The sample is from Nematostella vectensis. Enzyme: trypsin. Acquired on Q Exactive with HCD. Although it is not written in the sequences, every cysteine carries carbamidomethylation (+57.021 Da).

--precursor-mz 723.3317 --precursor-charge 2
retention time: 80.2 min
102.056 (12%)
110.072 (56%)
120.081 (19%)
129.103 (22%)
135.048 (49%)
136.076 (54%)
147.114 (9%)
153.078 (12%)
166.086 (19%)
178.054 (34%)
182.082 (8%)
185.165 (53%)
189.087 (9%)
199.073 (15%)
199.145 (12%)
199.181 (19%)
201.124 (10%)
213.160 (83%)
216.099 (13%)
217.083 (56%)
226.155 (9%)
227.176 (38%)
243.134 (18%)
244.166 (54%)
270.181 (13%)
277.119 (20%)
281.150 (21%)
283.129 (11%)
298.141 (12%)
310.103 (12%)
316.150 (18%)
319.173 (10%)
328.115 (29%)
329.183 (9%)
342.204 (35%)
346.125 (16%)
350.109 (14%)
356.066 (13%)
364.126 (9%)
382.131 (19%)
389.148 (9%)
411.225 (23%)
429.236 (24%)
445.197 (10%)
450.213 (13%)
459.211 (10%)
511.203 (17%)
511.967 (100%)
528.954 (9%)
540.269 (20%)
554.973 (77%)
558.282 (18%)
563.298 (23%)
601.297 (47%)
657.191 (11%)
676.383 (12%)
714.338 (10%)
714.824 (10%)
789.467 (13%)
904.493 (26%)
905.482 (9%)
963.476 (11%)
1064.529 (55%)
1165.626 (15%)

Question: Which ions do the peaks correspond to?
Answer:
319.173	y3 +GSR
450.213	y4 +M
563.298	y5 +L
676.383	y6 +I
789.467	y7 +L
904.493	y8 +D
1064.529	y9 +C
601.297	y10++ +H
657.191	b5
364.126	b3-H2O
217.083	a2
714.824	precursor-NH3++
342.204	int. DLI
389.148	int. CDL
102.056	imm(E)
110.072	imm(H)

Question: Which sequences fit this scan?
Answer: DEHCDLILMGSR [confident, 99%]

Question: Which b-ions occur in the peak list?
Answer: b5.

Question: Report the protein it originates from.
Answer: UspA domain-containing protein (NEMVEDRAFT_v1g236573, A7RRQ2), residues 113 to 124.